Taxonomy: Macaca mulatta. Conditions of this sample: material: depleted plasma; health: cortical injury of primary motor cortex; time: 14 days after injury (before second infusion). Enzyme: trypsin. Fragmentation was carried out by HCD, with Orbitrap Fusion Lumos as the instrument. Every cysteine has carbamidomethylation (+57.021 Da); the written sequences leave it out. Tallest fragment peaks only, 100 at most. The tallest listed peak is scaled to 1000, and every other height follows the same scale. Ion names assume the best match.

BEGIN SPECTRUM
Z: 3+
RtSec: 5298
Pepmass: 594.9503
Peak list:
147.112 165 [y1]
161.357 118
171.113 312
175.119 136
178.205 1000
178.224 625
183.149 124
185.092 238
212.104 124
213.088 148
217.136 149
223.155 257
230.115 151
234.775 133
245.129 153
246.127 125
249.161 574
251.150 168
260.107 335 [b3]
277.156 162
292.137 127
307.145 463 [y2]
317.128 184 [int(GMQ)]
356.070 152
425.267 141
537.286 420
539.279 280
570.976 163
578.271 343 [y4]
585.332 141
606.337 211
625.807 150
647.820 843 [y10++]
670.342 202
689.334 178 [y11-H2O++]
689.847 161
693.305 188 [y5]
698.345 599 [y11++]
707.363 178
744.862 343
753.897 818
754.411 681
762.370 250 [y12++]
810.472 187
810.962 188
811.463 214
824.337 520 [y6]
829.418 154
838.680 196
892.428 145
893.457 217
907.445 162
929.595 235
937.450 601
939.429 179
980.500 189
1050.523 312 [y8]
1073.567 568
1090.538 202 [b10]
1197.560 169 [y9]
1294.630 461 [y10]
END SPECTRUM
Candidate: AGMQTPFLIMDRDCK (99%)
Calculated mass: 1781.8263 Da | Error: +1.6 ppm | Explained intensity: 30% | Residues the ladder does not order: A1-M3, R12-D13